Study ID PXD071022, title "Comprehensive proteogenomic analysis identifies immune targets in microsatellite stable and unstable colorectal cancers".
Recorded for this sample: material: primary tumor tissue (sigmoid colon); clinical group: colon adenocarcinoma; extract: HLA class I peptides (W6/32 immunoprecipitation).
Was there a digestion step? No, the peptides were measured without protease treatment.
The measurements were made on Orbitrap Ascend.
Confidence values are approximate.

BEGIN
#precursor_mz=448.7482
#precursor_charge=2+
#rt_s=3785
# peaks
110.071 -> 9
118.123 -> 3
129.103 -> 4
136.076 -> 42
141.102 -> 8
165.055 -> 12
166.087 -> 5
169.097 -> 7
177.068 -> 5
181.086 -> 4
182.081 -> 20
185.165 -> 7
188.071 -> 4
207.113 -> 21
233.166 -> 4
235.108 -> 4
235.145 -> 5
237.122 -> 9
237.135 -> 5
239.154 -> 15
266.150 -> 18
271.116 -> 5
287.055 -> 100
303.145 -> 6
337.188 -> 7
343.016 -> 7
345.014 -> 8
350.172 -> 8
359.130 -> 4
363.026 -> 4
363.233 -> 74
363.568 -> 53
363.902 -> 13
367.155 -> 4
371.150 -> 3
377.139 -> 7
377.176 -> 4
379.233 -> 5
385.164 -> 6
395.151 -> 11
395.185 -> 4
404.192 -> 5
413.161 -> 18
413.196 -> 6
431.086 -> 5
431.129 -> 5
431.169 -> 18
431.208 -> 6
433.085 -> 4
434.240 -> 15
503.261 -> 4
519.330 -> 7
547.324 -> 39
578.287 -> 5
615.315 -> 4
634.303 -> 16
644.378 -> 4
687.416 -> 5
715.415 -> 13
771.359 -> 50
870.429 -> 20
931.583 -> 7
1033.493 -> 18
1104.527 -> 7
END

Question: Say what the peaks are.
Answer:
182.081: y1 +Y
350.172: y3 +PA
615.315: y6 +PPA
169.097: b2 +AP
379.233: b4 +LP
547.324: b6 +PA
644.378: b7 +P
715.415: b8 +A
235.108: y2-H2O
141.102: a2
519.330: a6
687.416: a8
136.076: Y immonium

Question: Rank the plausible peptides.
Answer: APLPPAPAY (probable)

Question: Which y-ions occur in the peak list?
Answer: y1, y3 and y6.